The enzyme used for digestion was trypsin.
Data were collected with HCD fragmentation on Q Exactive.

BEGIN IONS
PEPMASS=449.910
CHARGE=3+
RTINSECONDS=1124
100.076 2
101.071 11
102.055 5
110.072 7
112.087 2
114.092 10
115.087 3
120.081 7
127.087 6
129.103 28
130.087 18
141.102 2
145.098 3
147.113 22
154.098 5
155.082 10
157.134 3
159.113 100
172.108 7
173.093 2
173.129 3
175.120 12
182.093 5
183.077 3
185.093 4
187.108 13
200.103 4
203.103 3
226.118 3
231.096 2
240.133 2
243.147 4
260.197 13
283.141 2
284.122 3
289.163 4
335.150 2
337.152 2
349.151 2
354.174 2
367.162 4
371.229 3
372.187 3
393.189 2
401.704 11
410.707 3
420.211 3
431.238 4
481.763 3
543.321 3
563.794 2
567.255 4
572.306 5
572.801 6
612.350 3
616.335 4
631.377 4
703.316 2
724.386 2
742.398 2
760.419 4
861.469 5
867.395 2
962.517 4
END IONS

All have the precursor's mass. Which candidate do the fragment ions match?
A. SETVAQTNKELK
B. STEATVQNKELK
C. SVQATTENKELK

The peptide is SVQATTENKELK (C). The counts of b and y ions that match are 3 for A, 3 for B and 9 for C.

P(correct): 0.99
Ion assignments:
101.071  imm Q
102.055  imm E
129.103  y1-H2O
130.087  y1-NH3
145.098  internal AT-CO
147.113  y1
155.082  internal AT-H2O
159.113  a2
172.108  internal QA-CO
173.093  internal AT
185.093  internal TT-H2O
187.108  b2
200.103  internal QA
203.103  internal TT
231.096  internal TE
243.147  internal NK
260.197  y2
371.229  y3-H2O
372.187  internal ENK
431.238  y7²⁺
481.763  y8²⁺
572.306  y10-H2O²⁺
572.801  y10-NH3²⁺
631.377  y5
760.419  y6
861.469  y7
962.517  y8